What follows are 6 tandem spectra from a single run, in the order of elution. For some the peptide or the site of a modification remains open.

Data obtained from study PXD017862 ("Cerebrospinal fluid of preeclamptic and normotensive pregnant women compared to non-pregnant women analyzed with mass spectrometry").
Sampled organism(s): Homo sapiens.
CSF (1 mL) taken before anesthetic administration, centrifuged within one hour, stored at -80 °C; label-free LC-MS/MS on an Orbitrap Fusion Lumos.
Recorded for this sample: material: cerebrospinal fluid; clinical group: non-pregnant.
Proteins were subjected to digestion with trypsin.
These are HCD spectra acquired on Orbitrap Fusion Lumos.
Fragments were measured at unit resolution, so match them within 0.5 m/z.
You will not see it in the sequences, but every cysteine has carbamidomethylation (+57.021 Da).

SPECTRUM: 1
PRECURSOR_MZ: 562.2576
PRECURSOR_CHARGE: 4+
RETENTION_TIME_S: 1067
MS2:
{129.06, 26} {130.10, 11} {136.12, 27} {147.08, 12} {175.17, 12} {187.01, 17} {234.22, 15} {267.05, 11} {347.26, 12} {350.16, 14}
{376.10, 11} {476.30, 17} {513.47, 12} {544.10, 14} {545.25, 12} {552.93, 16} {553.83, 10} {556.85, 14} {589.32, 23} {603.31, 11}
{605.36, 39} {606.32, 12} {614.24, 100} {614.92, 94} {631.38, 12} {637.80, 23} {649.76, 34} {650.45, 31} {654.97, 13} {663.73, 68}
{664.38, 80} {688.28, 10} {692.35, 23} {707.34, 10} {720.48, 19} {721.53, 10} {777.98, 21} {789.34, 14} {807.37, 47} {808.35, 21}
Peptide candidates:
* KANDESNEHSDVIDSQ[Deamidated]ELSK, 0.98
Identified fragments: y_1 = 147.08; y_2 = 234.22; y_3 = 347.26; y_4 = 476.30; b_9 2+ = 513.47; b_10 2+ = 556.85; y_5 = 605.36; y_5 isotope = 606.32; b_11 2+ = 614.24; b_12-H2O 2+ = 654.97; b_12 2+ = 663.73; y_6 = 692.35; b_13 2+ = 720.48; b_14 2+ = 777.98; y_7-H2O = 789.34; y_7 = 807.37; y_7 isotope = 808.35

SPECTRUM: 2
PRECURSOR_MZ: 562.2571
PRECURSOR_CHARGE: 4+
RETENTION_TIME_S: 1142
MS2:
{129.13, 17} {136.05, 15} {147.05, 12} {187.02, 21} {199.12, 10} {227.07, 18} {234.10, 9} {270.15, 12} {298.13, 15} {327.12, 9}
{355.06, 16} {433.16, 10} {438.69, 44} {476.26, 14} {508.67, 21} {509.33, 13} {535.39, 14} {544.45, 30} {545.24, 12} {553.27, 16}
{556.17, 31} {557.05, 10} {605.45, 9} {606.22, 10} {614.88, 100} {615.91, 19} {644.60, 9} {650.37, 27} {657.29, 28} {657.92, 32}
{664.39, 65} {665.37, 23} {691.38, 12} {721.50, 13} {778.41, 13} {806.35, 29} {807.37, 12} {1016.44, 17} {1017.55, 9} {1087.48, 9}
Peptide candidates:
* KAN[Deamidated]DESNEHSDVIDSQELSK, 0.55
* KANDESN[Deamidated]EHSDVIDSQELSK, 0.40
Identified fragments (first sequence): y_1-H2O = 129.13; y_1 = 147.05; y_2 = 234.10; b_3-NH3 = 298.13; y_4 = 476.26; b_11 2+ = 614.88; b_12 2+ = 664.39; y_6 = 691.38; b_14 2+ = 778.41; y_7 = 806.35; y_7 isotope = 807.37

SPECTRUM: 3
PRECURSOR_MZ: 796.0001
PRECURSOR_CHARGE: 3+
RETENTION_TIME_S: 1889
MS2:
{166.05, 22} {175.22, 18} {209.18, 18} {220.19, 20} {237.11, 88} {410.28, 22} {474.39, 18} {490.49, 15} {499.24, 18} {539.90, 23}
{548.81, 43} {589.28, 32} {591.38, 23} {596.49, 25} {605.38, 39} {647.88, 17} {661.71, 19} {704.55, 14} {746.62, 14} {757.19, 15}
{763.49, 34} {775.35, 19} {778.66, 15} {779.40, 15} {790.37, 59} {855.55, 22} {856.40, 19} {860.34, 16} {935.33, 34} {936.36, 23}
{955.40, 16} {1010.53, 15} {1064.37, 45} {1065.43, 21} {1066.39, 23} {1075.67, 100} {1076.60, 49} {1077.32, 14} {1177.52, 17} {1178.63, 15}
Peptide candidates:
* VHTECCHGDLLECADDRADL, 0.90
Identified fragments: a_2 = 209.18; b_2 = 237.11; y_4 = 474.39; b_9 2+ = 548.81; y_5 = 589.28; b_10-H2O 2+ = 596.49; b_10 2+ = 605.38; b_11 2+ = 661.71; y_7 = 775.35; precursor-H2O 3+ = 790.37; y_8 = 935.33; y_8 isotope = 936.36; y_9 = 1064.37; y_9 isotope = 1065.43; y_18-H2O 2+ = 1066.39; y_18 2+ = 1075.67; y_10 = 1177.52; y_10 isotope = 1178.63

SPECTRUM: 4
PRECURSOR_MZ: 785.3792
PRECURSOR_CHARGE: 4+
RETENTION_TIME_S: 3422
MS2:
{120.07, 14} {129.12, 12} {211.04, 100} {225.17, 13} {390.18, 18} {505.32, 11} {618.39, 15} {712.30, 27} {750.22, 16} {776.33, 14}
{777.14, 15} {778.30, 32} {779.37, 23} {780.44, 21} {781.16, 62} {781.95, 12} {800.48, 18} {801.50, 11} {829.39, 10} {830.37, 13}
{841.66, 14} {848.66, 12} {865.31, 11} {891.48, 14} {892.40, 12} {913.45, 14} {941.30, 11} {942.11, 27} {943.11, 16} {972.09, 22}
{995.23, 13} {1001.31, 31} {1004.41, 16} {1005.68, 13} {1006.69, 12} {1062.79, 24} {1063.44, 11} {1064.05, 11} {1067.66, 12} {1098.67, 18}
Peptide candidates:
* HSTIFENLAN[Deamidated]KADRDQYELLCLDNTR with an M+1 precursor, 0.75
* HSTIFEN[Deamidated]LANKADRDQYELLCLDNTR with an M+1 precursor, 0.10
Identified fragments (first sequence): immonium F = 120.07; b_4-H2O 2+ = 211.04; b_2 = 225.17; y_3 = 390.18; y_4 = 505.32; y_5 = 618.39; y_6 = 778.30; b_7 = 829.39; y_13 2+ or b_15-H2O 2+ = 848.66; y_7 = 891.48; y_15 2+ = 941.30; y_24 3+ = 972.09; y_25 3+ = 1001.31; y_8 = 1004.41; y_16 2+ = 1005.68; y_17 2+ = 1062.79; b_18 2+ = 1067.66; y_18 2+ = 1098.67

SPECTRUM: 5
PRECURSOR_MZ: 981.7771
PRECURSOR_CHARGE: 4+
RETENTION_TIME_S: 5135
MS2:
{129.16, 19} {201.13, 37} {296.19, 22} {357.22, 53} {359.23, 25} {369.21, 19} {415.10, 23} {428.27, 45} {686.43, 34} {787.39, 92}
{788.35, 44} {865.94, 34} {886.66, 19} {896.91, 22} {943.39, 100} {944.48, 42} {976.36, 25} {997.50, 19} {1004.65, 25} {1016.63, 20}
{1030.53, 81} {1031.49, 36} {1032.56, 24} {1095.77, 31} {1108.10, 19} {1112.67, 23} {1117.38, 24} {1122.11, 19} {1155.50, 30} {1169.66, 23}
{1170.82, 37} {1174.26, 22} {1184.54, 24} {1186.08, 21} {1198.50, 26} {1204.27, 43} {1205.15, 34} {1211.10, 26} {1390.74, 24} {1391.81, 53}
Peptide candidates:
* LSITGTYDLKSVLGQLGITKVFSN[Deamidated]GADLSGVTEEAPLK with an M+1 precursor, 0.90
Identified fragments: y_1-H2O = 129.16; b_2 = 201.13; b_3-H2O = 296.19; y_3 = 357.22; b_4 = 415.10; y_4 = 428.27; y_6 = 686.43; y_7 = 787.39; y_7 isotope = 788.35; y_8 = 886.66; y_9 = 943.39; y_9 isotope = 944.48; y_10 = 1030.53; y_10 isotope = 1031.49; y_23 2+ = 1174.26; y_35 3+ = 1204.27; b_27 2+ = 1390.74; b_13 = 1391.81

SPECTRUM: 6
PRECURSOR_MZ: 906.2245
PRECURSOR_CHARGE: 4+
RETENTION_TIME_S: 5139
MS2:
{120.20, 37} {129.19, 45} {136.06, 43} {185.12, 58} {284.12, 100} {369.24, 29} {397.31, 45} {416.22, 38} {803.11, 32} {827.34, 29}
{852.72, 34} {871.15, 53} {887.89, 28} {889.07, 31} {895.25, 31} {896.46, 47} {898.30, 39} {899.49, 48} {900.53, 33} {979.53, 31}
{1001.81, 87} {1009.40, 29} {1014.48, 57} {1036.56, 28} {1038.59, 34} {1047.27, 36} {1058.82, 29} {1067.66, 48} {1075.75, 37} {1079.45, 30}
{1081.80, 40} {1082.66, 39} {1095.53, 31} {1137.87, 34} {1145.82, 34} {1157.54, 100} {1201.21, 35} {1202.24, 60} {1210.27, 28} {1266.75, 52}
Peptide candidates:
* ALVLIAFAQYLQQCPFEDHVKLVNEVTEFAK with an M+1 precursor, 0.30
* ALVLIAFAQYLQ[Deamidated]QCPFEDHVKLVNEVTEFAK, 0.20
* ALVLIAFAQYLQQ[Deamidated]CPFEDHVKLVNEVTEFAK, 0.20
Identified fragments (first sequence): immonium F = 120.20; y_1-H2O = 129.19; immonium Y = 136.06; b_2 = 185.12; b_3 = 284.12; a_4 = 369.24; b_4 = 397.31; y_17 2+ = 1001.81; y_25 3+ = 1014.48; y_9 = 1036.56; y_27 3+ = 1075.75; y_18 2+ = 1081.80; y_19 2+ = 1145.82